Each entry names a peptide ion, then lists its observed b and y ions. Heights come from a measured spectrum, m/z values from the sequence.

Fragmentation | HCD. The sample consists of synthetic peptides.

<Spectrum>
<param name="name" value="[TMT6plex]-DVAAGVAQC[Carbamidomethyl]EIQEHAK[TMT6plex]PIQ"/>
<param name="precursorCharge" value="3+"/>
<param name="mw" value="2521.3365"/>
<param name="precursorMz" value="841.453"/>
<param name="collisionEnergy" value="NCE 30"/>
<masses>147.076 260.160 345.197 357.213 444.266 461.787 515.303 526.309 586.340 590.338 643.361 646.880 711.401 714.471 742.430 785.508 791.416 813.467 855.446 869.425 890.964 904.944 922.567 940.499 941.525 969.009 1004.528 1040.046 1051.610 1083.573 1089.581 1101.556 1179.668 1230.599 1292.752 1343.683 1421.795 1471.741 1581.826 1600.784</masses>
<heights>19 5 30 49 23 49 28 12 30 12 47 21 5 67 100 60 9 65 21 37 9 30 40 2 37 5 7 5 21 23 5 7 19 28 7 16 2 5 2 12</heights>
<ann>"y1" "y2" "b1" "y3" "b2" "y6^2" "b3" "y7^2" "b4" "y8^2" "b5" "y9^2" "y10^2" "y4" "b6" "y5" "y11^2" "b7" "y12^2" "b14^2" "y13^2" "b15^2" "y6" "y14^2" "b8" "y15^2" "y16^2" "y17^2" "y7" "b16^2" "y18^2" "b9" "y8" "b10" "y9" "b11" "y10" "b12" "y11" "b13"</ann>
</Spectrum>

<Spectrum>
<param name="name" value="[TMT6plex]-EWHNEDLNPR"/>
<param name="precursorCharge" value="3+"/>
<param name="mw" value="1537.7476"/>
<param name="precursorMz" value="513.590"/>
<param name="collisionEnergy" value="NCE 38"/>
<masses>175.119 272.172 341.679 359.213 386.215 398.701 463.222 497.739 499.299 520.735 545.292 614.326 682.351 743.368 857.411</masses>
<heights>25 60 90 100 25 75 20 10 80 40 40 40 15 30 40</heights>
<ann>"y1" "y2" "b3^2" "b1" "y3" "b4^2" "b5^2" "y8^2" "y4" "b6^2" "b2" "y5" "b3" "y6" "y7"</ann>
</Spectrum>

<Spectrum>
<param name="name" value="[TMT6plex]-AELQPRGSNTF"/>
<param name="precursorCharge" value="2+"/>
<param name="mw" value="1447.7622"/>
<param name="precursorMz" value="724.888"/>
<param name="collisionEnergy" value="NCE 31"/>
<masses>166.086 267.134 301.207 430.250 462.777 491.288 534.804 543.334 591.825 642.349 671.393 681.331 768.445 778.384 906.443 1019.527 1068.600 1148.569 1182.643</masses>
<heights>3 10 26 48 34 4 4 38 18 32 100 2 2 33 11 32 2 26 2</heights>
<ann>"y1" "y2" "b1" "b2" "b6^2" "b7^2" "b8^2" "b3" "b9^2" "b10^2" "b4" "y6" "b5" "y7" "y8" "y9" "b8" "y10" "b9"</ann>
</Spectrum>

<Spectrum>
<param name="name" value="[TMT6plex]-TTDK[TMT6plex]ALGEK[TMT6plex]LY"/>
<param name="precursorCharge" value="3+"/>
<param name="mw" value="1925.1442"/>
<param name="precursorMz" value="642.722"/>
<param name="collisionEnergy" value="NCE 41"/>
<masses>331.218 432.266 452.779 488.297 544.839 547.292 573.350 637.871 652.423 690.437 747.950 781.466 798.474 838.487 904.550 951.571 975.588 1022.608 1088.672 1145.693 1274.736</masses>
<heights>21 9 18 25 14 100 17 24 28 39 4 16 10 54 12 30 7 20 5 7 12</heights>
<ann>"b1" "b2" "b4^2" "b5^2" "b6^2" "b3" "b7^2" "b8^2" "y3" "y8^2" "y9^2" "y4" "y10^2" "y5" "b4" "y6" "b5" "y7" "b6" "b7" "b8"</ann>
</Spectrum>

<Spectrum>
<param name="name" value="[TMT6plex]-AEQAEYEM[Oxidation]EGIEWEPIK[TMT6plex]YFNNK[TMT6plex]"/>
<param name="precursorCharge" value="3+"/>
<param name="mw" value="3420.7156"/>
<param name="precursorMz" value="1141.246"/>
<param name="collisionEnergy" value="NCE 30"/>
<masses>376.276 741.448 758.388 899.009 914.493 1481.888</masses>
<heights>50 100 50 25 25 50</heights>
<ann>"y1" "y8^2" "b5" "y10^2" "y5" "y8"</ann>
</Spectrum>

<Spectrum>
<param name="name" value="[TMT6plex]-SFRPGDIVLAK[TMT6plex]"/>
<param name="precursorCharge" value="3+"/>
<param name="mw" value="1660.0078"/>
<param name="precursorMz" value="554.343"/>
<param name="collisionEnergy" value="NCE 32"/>
<masses>310.690 317.202 376.276 445.240 447.313 501.782 521.329 551.316 560.397 607.858 620.372 643.377 659.465 672.914 772.549 889.473 1002.557 1041.651 1101.625 1214.709</masses>
<heights>10 1 15 100 25 8 2 11 28 6 2 8 14 3 36 3 2 5 2 2</heights>
<ann>"b3^2" "b1" "y1" "b6^2" "y2" "b7^2" "y8^2" "b8^2" "y3" "b9^2" "b3" "b10^2" "y4" "y10^2" "y5" "b6" "b7" "y8" "b8" "b9"</ann>
</Spectrum>

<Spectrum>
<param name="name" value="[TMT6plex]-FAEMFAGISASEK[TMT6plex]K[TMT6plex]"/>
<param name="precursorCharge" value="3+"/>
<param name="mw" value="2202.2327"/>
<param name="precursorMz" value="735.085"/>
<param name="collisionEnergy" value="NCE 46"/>
<masses>367.270 376.276 377.239 431.792 448.276 475.308 510.826 554.342 577.318 610.884 639.395 674.914 708.359 733.534 748.448 855.427 862.576 926.464 949.608 983.486 1020.645 1096.570 1107.677 1183.602 1220.761 1277.783 1348.820 1495.888</masses>
<heights>4 30 50 2 40 4 3 7 100 2 3 3 63 11 2 28 5 18 10 27 5 5 11 4 1 5 4 1</heights>
<ann>"y2^2" "y1" "b1" "y3^2" "b2" "y4^2" "y5^2" "y6^2" "b3" "y7^2" "y8^2" "y9^2" "b4" "y2" "y10^2" "b5" "y3" "b6" "y4" "b7" "y5" "b8" "y6" "b9" "y7" "y8" "y9" "y10"</ann>
</Spectrum>